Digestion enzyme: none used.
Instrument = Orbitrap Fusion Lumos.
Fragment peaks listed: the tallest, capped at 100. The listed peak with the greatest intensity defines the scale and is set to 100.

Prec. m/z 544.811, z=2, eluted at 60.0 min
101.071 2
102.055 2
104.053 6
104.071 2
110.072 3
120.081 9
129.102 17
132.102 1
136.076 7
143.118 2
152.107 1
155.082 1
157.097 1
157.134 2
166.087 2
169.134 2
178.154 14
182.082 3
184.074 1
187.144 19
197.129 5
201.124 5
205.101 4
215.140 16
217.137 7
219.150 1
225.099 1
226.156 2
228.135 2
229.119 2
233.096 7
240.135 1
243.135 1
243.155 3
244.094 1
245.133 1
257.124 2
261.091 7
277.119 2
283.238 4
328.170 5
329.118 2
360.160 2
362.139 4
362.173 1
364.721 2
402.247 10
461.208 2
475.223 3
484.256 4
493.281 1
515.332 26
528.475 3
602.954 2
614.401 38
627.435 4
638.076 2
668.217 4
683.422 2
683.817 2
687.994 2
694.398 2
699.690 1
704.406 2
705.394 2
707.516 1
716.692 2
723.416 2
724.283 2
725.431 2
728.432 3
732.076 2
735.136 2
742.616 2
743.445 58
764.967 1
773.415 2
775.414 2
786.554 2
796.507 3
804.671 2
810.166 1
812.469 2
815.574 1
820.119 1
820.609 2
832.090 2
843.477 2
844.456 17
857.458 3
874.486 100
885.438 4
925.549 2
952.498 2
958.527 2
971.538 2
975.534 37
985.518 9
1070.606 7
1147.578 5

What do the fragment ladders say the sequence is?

For precursor m/z 544.811 and charge 2+: neutral mass 1087.607 Da.

y series, read from the C-terminus, beginning at water plus a proton (19.018):
y 402.247: +383.229 = a stretch that the mass alone does not identify
y 515.332: +113.085 = L/I
y 614.401: +99.069 = V
y 743.445: +129.044 = E
y 874.486: +131.041 = M
y 975.534: +101.048 = T
Delta (MH+ - last y): 113.08 = L/I

b series read N-terminus first; origin at a proton (1.007):
b2 215.140: +214.133 = a gap that fits L/I + T (order open)
b4 475.223: +260.083 = a gap that fits E + M (order open)
b 843.477: +368.254 = a stretch that the mass alone does not identify
b 971.538: +128.061 = Q
MH+ - H2O - last b ion: 99.07 = V

Between the cleavages of b 843.477 and y 402.247, by the precursor mass: 156.10 = R

The matching sequence is LTMEVIRQV, which has a calculated mass of 1087.606 Da. Note that the steps do not separate L from I.

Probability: 99%
Ions assigned: Q immonium (101.07), E immonium (102.06), M immonium (104.05), a2 (187.14), b2-H2O (197.13), internal-TM-CO (205.10), b2 (215.14), y2-H2O (228.14), y2-NH3 (229.12), internal-TM (233.10), internal-ME (261.09), b3-H2O (328.17), internal-MEV (360.16), internal-TME (362.14), y3 (402.25), internal-TMEV (461.21), b4 (475.22), y4 (515.33), y5 (614.40), y6-H2O (725.43), y6 (743.45), b7 (843.48), y7-NH3 (857.46), y7 (874.49), b8 (971.54), y8 (975.53)